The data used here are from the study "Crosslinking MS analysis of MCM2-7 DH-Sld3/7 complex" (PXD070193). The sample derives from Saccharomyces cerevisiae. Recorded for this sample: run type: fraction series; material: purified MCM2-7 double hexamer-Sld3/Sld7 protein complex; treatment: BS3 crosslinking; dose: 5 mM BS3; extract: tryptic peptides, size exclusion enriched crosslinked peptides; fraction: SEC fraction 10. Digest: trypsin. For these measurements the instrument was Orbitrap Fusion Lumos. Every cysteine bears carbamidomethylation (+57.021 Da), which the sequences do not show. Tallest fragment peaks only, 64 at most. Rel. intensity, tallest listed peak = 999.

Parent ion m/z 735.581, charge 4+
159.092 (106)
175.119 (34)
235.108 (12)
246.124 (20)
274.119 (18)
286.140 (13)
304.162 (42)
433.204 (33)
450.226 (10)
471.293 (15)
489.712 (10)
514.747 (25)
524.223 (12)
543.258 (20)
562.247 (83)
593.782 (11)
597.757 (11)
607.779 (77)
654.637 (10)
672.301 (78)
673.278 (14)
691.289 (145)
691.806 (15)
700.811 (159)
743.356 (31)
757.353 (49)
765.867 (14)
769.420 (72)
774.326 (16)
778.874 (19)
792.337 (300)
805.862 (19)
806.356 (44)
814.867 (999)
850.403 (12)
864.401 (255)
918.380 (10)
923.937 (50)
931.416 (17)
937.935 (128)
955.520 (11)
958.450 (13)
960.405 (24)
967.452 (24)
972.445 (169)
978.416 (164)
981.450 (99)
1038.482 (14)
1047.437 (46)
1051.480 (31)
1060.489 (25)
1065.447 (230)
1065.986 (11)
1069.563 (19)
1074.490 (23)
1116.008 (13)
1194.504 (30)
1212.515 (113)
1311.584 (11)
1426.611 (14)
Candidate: RREGNTANEGEEGLDVFSWTEEEER
Confidence: very strong, 99%
Chemical formula: C121H183N37O49
Monoisotopic mass: 2938.2965 Da
Explained intensity: 91%
Backbone bonds with an ion: 17 of 24
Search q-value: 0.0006
Protein match: DNA replication licensing factor MCM2 (MCM2, P29469)
Residues: 458-482
Protein's organism: Saccharomyces cerevisiae
Precursor neutral mass: 2938.295 Da
Residues whose order the peaks leave open: R1-N8
Labelled peaks: 159.092: immonium W | 175.119: y1 | 235.108: int(FS) | 246.124: int(SW-CO) | 274.119: int(SW) | 286.140: int(GLD) | 304.162: y2 | 433.204: y3 | 450.226: b8++ | 489.712: y7++ | 514.747: b9++ | 524.223: y8-H2O++ | 543.258: b10++ | 562.247: y4 | 597.757: y9-H2O++ | 607.779: b11++ | 654.637: b18+++ | 672.301: b12++ | 673.278: y5-H2O | 691.289: y5 | 691.806: b13-H2O++ | 700.811: b13++ | 757.353: b14++ | 774.326: y6-H2O | 792.337: y6 | 805.862: b15-H2O++ | 806.356: b15-NH3++ | 814.867: b15++ | 864.401: b16++ | 937.935: b17++ | 960.405: y7-H2O | 972.445: b18-H2O++ | 978.416: y7 | 981.450: b18++ | 1047.437: y8-H2O | 1065.447: y8 | 1065.986: b19-NH3++ | 1074.490: b19++ | 1116.008: b20-H2O++ | 1194.504: y9-H2O | 1212.515: y9 | 1311.584: y10 | 1426.611: y11